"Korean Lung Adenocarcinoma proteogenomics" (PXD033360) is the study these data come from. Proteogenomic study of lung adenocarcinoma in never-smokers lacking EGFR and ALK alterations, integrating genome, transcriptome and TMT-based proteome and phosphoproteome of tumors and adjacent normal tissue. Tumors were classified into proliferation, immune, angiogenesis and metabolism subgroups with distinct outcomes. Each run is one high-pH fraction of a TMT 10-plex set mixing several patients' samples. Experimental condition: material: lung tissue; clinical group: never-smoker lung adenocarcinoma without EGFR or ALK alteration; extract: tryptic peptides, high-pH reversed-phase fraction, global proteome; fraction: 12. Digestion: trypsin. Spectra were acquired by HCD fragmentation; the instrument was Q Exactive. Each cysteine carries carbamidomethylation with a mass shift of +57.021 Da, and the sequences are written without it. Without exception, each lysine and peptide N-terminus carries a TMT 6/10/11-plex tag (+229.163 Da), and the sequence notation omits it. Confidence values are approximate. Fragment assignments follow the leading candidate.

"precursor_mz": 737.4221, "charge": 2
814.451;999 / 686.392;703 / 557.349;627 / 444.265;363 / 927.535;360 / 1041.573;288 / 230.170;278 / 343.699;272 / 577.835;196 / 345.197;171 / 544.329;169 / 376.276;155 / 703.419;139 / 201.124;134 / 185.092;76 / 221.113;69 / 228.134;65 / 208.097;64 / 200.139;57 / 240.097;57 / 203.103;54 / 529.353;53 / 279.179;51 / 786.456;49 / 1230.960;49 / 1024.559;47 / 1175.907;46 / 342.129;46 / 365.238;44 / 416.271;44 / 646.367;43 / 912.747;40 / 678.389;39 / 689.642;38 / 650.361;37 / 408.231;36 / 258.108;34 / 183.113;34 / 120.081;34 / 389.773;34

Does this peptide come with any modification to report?
No, nothing to report.

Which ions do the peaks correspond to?
ion	m/z
internal VT-H2O	183.113
internal LN-CO	200.139
internal VT	201.124
y(2)-H2O	203.103
y(2)	221.113
internal LN	228.134
cleaved tag	230.170
internal EQ-H2O	240.097
internal EQ	258.108
b(1)	345.197
a(2)	416.271
b(2)	444.265
a(3)	529.353
b(3)	557.349
b(4)	686.392
a(5)	786.456
b(5)	814.451
b(6)	927.535
b(7)-NH3	1024.559
b(7)	1041.573

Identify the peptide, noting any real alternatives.
#1 DVIEQLNLVTT (confidence 0.99)

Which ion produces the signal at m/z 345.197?
Ion: b(1). m/z: 345.197. Corresponds to the first residue (D), charge 1+.